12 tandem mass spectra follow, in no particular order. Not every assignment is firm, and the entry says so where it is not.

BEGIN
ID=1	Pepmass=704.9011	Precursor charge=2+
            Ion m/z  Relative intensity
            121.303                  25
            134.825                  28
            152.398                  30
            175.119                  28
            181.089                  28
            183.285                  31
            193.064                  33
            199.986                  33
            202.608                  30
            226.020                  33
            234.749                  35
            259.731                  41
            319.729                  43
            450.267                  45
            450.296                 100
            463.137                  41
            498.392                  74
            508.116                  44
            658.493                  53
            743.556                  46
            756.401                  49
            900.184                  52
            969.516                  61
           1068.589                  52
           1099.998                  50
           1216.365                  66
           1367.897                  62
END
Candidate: QLVVNVAYSFLR
Confidence: 0.90
Theoretical neutral mass: 1407.7874 Da
Error: +0.2 ppm
Order taken from the database: Q1-V3, N5-V6, A7-L11
Peak identities:
y1+	175.119
y6+	756.401
y8+	969.516
y9+	1068.589

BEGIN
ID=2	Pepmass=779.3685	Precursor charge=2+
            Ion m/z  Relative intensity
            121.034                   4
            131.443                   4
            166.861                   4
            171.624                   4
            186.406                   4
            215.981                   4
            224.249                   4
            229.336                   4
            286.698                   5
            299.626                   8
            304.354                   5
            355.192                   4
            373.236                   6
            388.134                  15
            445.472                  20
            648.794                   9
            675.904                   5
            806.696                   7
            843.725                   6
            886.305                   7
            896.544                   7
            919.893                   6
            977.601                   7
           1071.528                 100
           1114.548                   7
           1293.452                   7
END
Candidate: EEEVPASITDNEPK
Confidence: 0.60
Peak identities:
y10+	1071.528
b3+	388.134
y3-H2O+	355.192

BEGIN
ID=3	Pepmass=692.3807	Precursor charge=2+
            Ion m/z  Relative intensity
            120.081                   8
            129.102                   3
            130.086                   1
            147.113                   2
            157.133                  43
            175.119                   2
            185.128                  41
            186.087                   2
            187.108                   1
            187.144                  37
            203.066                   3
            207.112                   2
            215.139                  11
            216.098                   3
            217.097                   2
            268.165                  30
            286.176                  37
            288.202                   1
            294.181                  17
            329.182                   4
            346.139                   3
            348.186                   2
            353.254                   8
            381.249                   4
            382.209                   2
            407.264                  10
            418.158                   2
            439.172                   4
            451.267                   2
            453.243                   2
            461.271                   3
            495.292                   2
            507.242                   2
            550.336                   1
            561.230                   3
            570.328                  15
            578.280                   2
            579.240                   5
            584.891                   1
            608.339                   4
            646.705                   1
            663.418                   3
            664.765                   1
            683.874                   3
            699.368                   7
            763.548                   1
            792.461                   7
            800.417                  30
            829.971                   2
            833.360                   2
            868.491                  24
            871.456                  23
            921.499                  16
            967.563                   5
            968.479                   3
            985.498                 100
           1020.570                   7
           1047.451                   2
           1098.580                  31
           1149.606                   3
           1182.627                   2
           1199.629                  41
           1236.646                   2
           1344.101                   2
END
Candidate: AITINATEYIFK
Confidence: 0.99
Theoretical neutral mass: 1382.7446 Da
Error: +1.6 ppm
Order taken from the database: A1-I2
Peak identities:
y1+	147.113
y2+	294.181
y3+	407.264
y4+	570.328
y5+	699.368
y6+	800.417
y7+	871.456
y8+	985.498
y9+	1098.580
y10+	1199.629
b2+	185.128
b3+	286.176
y1-H2O+	129.102
y1-NH3+	130.086
y8-NH3+	968.479
b3-H2O+	268.165
b4-H2O+	381.249
b5-H2O+	495.292
a2+	157.133
int. NA	186.087
int. IT-CO	187.144
int. IT	215.139
int. TIN	329.182
int. TEYI	507.242
Imm-F	120.081

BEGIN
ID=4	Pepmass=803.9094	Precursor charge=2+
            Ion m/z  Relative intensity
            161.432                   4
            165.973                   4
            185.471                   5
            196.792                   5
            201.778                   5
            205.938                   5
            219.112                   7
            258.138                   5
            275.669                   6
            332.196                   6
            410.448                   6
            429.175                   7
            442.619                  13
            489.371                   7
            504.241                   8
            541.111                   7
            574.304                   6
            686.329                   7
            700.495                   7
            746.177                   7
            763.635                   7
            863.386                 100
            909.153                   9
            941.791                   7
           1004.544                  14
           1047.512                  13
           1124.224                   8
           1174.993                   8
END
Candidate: AFLEVALPFDGNEGK
Confidence: 0.90
Theoretical neutral mass: 1605.8039 Da
Error: +0.2 ppm
Order taken from the database: A1-F2, E4-V5, A6-L7, P8-D10, G11-K15
Peak identities:
y5+	504.241
y8+	863.386
y10+	1047.512
b2+	219.112
b3+	332.196

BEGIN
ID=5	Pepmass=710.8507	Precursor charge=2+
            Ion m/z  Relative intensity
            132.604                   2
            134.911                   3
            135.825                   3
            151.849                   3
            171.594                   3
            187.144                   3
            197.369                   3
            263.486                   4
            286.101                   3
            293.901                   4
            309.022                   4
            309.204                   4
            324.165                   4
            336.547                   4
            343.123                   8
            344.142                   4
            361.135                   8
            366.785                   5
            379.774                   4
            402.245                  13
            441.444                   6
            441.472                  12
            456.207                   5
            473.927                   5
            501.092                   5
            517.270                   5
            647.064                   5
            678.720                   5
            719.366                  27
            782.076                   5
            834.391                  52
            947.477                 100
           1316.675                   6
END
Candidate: GSDTLLDTTDAVGR
Confidence: 0.90
Theoretical neutral mass: 1419.6842 Da
Error: +1.9 ppm
Order taken from the database: G1-T4, A11-R14
Peak identities:
y4+	402.245
y5+	517.270
y7+	719.366
y8+	834.391
y9+	947.477
b4+	361.135
b4-H2O+	343.123
b5-H2O+	456.207

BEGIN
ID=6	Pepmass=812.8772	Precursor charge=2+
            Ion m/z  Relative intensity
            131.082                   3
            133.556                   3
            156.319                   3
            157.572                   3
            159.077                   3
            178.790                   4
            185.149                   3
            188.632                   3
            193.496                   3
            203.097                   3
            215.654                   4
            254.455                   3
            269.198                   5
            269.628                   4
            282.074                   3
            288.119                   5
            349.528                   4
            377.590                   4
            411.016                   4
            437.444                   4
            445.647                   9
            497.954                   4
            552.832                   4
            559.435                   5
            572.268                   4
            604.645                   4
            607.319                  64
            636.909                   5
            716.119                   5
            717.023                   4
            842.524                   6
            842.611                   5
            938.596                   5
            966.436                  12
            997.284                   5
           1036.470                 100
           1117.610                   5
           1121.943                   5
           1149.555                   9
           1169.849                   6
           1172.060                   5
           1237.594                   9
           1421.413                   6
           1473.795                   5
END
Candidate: SAETSIAENDPAYTR
Confidence: 0.90
Theoretical neutral mass: 1623.7376 Da
Error: +1.4 ppm
Order taken from the database: S1-A2, T4-S5, A7-D10, P11-R15
Peak identities:
y5+	607.319
y9+	1036.470
y10+	1149.555
b2+	159.077
b3+	288.119
a2+	131.082

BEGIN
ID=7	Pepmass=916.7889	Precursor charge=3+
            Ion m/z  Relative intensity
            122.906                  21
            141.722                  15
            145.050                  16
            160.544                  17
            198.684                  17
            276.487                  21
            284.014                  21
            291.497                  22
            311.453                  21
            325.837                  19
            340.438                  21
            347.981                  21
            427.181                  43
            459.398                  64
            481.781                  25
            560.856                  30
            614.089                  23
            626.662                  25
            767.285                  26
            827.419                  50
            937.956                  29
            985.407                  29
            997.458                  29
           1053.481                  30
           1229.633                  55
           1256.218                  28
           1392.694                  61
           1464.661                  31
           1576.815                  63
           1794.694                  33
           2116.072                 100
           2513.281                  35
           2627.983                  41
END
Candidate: DGPYVTPEEALAIYTTTVHWLESR
Confidence: 0.60
Peak identities:
y6+	827.419
y10+	1229.633
y11+	1392.694
y13+	1576.815
y18+	2116.072
int. PEEA	427.181

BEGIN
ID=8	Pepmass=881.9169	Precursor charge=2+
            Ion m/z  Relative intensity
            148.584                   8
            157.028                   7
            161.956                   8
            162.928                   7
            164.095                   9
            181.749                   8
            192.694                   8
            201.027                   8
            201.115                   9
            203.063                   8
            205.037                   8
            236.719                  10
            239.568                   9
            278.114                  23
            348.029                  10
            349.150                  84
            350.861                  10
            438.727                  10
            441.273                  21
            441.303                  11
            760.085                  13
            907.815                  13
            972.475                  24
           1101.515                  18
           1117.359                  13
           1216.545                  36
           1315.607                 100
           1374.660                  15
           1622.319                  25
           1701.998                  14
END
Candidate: NYAVVDEGDSVNEVPR
Confidence: 0.90
Theoretical neutral mass: 1761.8170 Da
Error: +1.3 ppm
Order taken from the database: N1-Y2, G8-R16
Peak identities:
y9+	972.475
y10+	1101.515
y11+	1216.545
y12+	1315.607
b2+	278.114
b3+	349.150

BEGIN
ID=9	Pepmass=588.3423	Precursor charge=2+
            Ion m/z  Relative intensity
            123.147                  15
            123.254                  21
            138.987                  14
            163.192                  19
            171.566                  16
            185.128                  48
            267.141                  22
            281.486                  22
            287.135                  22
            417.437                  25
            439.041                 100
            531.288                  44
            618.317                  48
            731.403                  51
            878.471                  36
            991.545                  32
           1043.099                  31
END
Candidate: AILFLSGGNVGK
Confidence: 0.90
Theoretical neutral mass: 1174.6710 Da
Error: -0.8 ppm
Order taken from the database: A1-I2, G7-K12
Peak identities:
y6+	531.288
y7+	618.317
y8+	731.403
y9+	878.471
y10+	991.545
b2+	185.128

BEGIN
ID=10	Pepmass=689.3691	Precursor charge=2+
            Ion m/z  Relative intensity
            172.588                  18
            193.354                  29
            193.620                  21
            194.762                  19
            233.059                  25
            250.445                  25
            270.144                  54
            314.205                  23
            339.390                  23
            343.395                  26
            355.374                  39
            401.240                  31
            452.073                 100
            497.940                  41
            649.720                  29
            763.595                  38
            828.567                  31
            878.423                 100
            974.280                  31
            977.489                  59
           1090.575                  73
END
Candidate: SSLLVDDLGSMLK
Confidence: 0.90
Theoretical neutral mass: 1376.7221 Da
Error: +1.1 ppm
Order taken from the database: S1-L3, D6-K13
Peak identities:
y8+	878.423
y9+	977.489
y10+	1090.575
b4+	401.240
b3-H2O+	270.144
int. SLL	314.205

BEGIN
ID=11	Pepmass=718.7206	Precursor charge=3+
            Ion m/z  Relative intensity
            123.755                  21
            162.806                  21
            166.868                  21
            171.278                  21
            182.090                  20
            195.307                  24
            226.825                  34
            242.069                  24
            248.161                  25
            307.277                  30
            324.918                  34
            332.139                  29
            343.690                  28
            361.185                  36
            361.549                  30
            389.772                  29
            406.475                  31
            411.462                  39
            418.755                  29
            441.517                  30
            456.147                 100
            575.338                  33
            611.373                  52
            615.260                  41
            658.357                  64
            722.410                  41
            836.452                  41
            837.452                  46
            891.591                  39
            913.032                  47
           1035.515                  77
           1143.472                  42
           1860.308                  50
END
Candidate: YPGGLLGYVDIGINFVIDTK
Confidence: 0.90
Theoretical neutral mass: 2153.1409 Da
Error: -0.4 ppm
Order taken from the database: Y1-G7, Y8-D10, I11-I13, V16-D18, T19-K20
Peak identities:
y2+	248.161
y5+	575.338
y6+	722.410
y7+	836.452
b7+	658.357
b10+	1035.515
int. NFV	361.185

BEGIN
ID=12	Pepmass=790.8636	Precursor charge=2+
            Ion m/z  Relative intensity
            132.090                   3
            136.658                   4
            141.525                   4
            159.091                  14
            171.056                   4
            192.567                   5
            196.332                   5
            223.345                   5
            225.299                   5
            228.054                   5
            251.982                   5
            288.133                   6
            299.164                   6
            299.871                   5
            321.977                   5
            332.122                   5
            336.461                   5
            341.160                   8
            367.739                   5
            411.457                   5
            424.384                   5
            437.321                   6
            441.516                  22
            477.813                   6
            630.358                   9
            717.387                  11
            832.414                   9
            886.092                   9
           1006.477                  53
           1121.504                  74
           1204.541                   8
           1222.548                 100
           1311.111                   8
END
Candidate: ATWTDSSDSDILNR
Confidence: 0.90
Theoretical neutral mass: 1579.7114 Da
Error: +0.8 ppm
Order taken from the database: A1-W3, D10-R14
Peak identities:
y5+	630.358
y6+	717.387
y7+	832.414
y9+	1006.477
y10+	1121.504
y11+	1222.548
y11-H2O+	1204.541
b3-H2O+	341.160
int. TW	288.133
Imm-W	159.091

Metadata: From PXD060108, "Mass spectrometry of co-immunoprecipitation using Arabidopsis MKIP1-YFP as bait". Biological source: Arabidopsis thaliana. Proteins were proteolysed with trypsin. Source instrument: Q Exactive. Where isotope peaks gave a fragment's charge, it was converted to its singly charged m/z.